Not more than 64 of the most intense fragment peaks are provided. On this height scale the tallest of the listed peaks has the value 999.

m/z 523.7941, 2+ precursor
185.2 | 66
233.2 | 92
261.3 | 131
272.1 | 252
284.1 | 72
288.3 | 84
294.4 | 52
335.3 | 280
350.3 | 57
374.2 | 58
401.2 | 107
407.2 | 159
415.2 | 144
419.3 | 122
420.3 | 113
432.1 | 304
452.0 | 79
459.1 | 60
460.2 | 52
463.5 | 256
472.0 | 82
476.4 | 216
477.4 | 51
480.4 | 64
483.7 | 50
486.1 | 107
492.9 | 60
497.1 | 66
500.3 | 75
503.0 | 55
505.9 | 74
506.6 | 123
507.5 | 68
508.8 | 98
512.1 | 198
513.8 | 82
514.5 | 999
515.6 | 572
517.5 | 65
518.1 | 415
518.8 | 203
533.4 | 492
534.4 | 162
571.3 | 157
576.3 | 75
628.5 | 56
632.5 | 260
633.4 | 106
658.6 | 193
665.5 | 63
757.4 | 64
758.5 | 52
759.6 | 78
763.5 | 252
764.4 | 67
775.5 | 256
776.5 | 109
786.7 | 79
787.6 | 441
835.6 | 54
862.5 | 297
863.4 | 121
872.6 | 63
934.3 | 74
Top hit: IAVMVGGFPR
Est. probability: 0.99
PTMs: none; Formula: C48H79N13O11S; Precursor mass error: -0.6 ppm; Explained intensity: 39%; Bonds covered: 8 of 9; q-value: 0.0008
Labelled peaks: b(2) (185.2), y(2) (272.1), b(3) (284.1), y(3)-H2O (401.2), b(4) (415.2), y(3) (419.3), y(8)²⁺ (432.1), y(4) (476.4), y(4) M+1 (477.4), y(5) (533.4), y(5) M+1 (534.4), b(6) (571.3), b(7) (628.5), y(6) (632.5), y(6) M+1 (633.4), b(8)-H2O (757.4), y(7) (763.5), y(7) M+1 (764.4), b(8) (775.5), b(8) M+1 (776.5), y(8) (862.5), y(8) M+1 (863.4), b(9) (872.6)

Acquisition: Sample details: organism: Glycine max. Digestion: trypsin. The instrument in this experiment was LTQ Orbitrap. MS2 resolution: low (0.5 m/z tolerance).